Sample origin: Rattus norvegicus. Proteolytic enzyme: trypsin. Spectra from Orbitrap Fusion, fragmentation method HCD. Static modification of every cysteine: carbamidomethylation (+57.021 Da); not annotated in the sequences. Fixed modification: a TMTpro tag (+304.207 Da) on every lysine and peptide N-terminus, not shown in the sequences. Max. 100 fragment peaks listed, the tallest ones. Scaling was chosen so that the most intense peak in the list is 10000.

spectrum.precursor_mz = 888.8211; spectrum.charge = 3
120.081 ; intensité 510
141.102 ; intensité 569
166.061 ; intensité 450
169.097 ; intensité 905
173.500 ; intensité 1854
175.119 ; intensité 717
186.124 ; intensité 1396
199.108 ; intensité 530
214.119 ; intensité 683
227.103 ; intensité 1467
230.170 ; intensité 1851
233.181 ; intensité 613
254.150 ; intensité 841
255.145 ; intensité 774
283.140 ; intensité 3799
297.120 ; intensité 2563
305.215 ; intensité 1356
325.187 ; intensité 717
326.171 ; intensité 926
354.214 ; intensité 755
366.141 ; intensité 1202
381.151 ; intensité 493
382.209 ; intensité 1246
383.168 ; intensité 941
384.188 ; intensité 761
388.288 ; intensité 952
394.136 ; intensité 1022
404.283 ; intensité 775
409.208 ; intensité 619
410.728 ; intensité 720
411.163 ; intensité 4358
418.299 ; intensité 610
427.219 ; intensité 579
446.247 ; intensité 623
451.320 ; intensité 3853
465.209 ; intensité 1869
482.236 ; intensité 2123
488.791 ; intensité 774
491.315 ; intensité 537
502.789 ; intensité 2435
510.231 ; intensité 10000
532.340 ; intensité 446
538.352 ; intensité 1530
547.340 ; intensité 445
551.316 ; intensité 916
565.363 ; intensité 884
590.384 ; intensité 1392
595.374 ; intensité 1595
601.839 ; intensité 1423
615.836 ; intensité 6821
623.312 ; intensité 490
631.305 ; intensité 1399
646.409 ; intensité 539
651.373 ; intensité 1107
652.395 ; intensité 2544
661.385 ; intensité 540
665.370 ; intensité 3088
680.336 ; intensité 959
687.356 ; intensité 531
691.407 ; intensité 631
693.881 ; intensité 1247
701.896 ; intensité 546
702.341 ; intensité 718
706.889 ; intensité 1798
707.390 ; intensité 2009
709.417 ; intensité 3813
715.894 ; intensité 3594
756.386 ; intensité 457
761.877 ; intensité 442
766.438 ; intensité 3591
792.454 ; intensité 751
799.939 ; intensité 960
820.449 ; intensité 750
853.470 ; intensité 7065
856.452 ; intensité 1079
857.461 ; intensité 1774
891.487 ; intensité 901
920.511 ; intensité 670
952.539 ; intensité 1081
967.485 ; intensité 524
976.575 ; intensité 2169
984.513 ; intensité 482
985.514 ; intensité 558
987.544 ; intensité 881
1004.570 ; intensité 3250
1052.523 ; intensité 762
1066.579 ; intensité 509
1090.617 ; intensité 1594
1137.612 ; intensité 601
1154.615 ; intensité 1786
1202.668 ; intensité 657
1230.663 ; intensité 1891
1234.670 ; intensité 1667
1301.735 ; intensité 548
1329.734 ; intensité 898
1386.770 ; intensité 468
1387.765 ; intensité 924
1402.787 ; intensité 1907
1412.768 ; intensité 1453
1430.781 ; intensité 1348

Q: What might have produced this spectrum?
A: RTEEALPEVTPANVSGGGGSK (0.99)

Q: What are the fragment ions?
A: 141.102 [internal PA-CO], 169.097 [internal PA], 186.124 [internal NV-CO], 199.108 [internal TP], 214.119 [internal NV], 227.103 [internal PE], 283.140 [internal PAN], 305.215 [tag ion], 326.171 [internal PEV], 382.209 [internal PANV], 384.188 [internal TPAN], 410.728 [b4^2+], 427.219 [internal PEVT], 446.247 [b5^2+], 451.320 [y1], 502.789 [b6^2+], 538.352 [y2], 551.316 [b7^2+], 595.374 [y3], 615.836 [b8^2+], 652.395 [y4], 665.370 [b9^2+], 691.407 [b3], 706.889 [b10-H2O^2+], 707.390 [b10-H2O^2+ 13C], 709.417 [y5], 715.894 [b10^2+], 766.438 [y6], 792.454 [a4], 799.939 [b12^2+], 820.449 [b4], 853.470 [y7], 891.487 [b5], 952.539 [y8], 976.575 [a6], 1004.570 [b6], 1066.579 [y9], 1137.612 [y10], 1202.668 [a8], 1230.663 [b8], 1234.670 [y11], 1301.735 [a9], 1329.734 [b9], 1402.787 [a10], 1412.768 [b10-H2O], 1430.781 [b10]